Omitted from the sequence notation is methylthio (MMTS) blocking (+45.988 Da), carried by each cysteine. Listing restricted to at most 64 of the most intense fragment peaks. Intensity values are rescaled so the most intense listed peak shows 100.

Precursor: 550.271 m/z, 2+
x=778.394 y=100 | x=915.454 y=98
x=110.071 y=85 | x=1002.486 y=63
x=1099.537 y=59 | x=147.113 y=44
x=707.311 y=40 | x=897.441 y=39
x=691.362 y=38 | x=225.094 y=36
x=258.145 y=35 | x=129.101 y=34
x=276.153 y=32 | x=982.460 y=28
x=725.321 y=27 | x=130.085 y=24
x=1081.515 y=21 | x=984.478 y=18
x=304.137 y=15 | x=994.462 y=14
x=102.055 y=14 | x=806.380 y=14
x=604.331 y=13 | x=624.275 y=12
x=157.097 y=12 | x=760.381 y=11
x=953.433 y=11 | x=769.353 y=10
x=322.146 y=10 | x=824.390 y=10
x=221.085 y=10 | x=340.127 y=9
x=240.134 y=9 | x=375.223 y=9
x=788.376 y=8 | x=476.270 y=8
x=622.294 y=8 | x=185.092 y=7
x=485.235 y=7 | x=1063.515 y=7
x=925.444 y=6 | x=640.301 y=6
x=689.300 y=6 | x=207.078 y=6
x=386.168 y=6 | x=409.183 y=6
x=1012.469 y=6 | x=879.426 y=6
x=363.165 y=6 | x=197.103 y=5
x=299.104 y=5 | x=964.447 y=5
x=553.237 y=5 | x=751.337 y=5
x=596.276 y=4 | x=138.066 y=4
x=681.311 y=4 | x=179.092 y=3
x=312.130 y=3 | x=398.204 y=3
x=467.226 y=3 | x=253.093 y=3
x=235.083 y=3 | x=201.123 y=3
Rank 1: PSHSSGATVEK
Assignment confidence: very strong
Mods: none | Formula: C45H74N14O18 | Theoretical neutral mass: 1098.5306 Da | Matched intensity: 78% | Bond coverage: 10 of 10 | Source protein: Vitellogenin (EOD39_13742, A0A662YPA3) | Residues whose order the peaks leave open: none
Marked peaks: 778.394 y8, 915.454 y9, 110.071 imm(H), 1002.486 y10, 1099.537 precursor, 147.113 y1, 707.311 b8-H2O, 897.441 y9-H2O, 691.362 y7, 258.145 y2-H2O, 129.101 y1-H2O, 276.153 y2, 725.321 b8, 130.085 y1-NH3, 984.478 y10-H2O, 304.137 b3-H2O, 102.055 imm(E), 806.380 b9-H2O, 604.331 y6, 624.275 b7, 157.097 a2, 760.381 y8-H2O, 953.433 b10, 824.390 b9, 375.223 y3, 476.270 y4, 185.092 b2, 925.444 a10, 409.183 b4, 363.165 b8++, 553.237 b6, 596.276 a7, 312.130 internal SHS, 201.123 internal TV

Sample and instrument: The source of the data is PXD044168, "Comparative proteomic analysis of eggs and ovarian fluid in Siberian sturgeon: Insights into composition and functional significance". The origin of the sample is Acipenser baerii. The digestion used trypsin. Instrument used: Orbitrap Exploris 480.